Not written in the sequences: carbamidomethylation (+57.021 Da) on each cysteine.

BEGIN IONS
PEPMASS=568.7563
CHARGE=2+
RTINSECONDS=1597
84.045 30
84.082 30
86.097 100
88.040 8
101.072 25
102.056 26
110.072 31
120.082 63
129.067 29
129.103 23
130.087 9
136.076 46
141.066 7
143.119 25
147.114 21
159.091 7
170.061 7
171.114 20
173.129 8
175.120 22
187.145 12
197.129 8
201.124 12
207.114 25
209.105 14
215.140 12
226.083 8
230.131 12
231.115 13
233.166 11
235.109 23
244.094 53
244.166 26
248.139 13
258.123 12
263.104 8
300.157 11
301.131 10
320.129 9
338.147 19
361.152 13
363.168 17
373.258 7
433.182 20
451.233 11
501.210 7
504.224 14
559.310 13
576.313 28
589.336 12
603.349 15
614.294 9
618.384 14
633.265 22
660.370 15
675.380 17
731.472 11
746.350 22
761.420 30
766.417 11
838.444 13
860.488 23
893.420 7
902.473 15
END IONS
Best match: AGDFLEAHYN 0.99
Modifications: none
Matched intensity: 45%
Measured neutral mass: 1135.498 Da
Order taken from the database: A1-G2, H8-N10
Assigned peaks: imm. L/I (86.10), imm. F (120.08), b3 (244.09), imm. Y (136.08), imm. H (110.07), imm. E-H2O (84.05), b2 (129.07), imm. E (102.06), a2 (101.07), y5 (633.27), y6 (746.35), y3 (433.18), int. EAH (338.15), y4 (504.22), int. LEAH (451.23), imm. D (88.04), b3-H2O (226.08), int. EAHY (501.21), y7 (893.42)

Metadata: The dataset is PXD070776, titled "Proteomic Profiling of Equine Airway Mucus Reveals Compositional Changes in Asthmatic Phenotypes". The analysed material came from Equus caballus. Sample conditions: material: airway mucus from bronchoalveolar lavage fluid; extract: Alcian Blue precipitated mucus pellet, FASP tryptic digest. Digested with trypsin. Instrument: Q Exactive HF; fragmentation: HCD.